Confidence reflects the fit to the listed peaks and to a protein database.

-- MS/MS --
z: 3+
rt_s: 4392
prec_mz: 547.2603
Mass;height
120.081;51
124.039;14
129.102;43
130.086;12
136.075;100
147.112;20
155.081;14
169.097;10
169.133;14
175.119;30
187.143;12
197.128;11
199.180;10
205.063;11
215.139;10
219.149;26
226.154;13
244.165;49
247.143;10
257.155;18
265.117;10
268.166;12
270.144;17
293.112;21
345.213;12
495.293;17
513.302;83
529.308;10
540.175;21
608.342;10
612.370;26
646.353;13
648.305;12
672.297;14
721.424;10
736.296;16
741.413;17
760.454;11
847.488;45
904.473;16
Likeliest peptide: GM(+15.99)YDGPVYEVPATPK
Posterior probability: 99%
Theoretical neutral mass: 1638.7600 Da
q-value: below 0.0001
Source protein: Dihydropyrimidinase-related protein 1 (Crmp1, P97427)
Protein positions: 497-511
Residues whose order the peaks leave open: G1-M2, Y3-G5, P6-V7, P11-A12
Peak identities:
129.10: y1-H2O
130.09: y1-NH3
136.08: immonium Y
147.11: y1
155.08: GP internal
169.10: PA internal
169.13: PV-CO internal
197.13: PV internal
205.06: b2
226.15: y2-H2O
244.17: y2
257.16: y5++
265.12: YE-CO internal
268.17: VPA internal
270.14: PAT internal
293.11: YE internal
345.21: y3
495.29: y5-H2O
513.30: y5
540.18: b5
612.37: y6
672.30: b7-CH4SO
736.30: b7
741.41: y7
904.47: y8

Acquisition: This one is from Mus musculus. Recorded for this sample: material: whole brain; genotype: wild type (Grb2 fl/fl control). Proteolytic enzyme: trypsin. Fragmentation by HCD; spectra measured on Q Exactive Plus.